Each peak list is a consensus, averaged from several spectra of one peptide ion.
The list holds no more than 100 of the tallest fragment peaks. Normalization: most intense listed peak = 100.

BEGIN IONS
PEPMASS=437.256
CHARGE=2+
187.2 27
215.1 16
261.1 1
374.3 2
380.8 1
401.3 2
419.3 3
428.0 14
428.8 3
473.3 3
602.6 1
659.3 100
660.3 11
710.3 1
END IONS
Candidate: TLGEVLNK
Match confidence: 0.99
PTMs: none; Molecular formula: C38H68N10O13; Calculated mass: 872.4967 Da; Intensity explained: 96%; Backbone bonds with an ion: 4 of 7; Protein match: Uncharacterized protein P23A10.17 (SPBP23A10.17, G2TRQ4); Protein positions: 100-107; Protein's organism: Schizosaccharomyces pombe; Residues the ladder does not order: T1-L2, G3-E4, N7-K8
Explained peaks:
mz,ion
659.3,y(6)
187.2,a(2)
215.1,b(2)
428.0,precursor-H2O^2+
660.3,y(6) isotope
473.3,y(4)
374.3,y(3)
401.3,b(4)
710.3,b(7)-NH3
261.1,y(2)

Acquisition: The biological material was derived from Schizosaccharomyces pombe. Precursor fragmentation: CID. Fragments were measured at unit resolution, so match them within 0.5 m/z.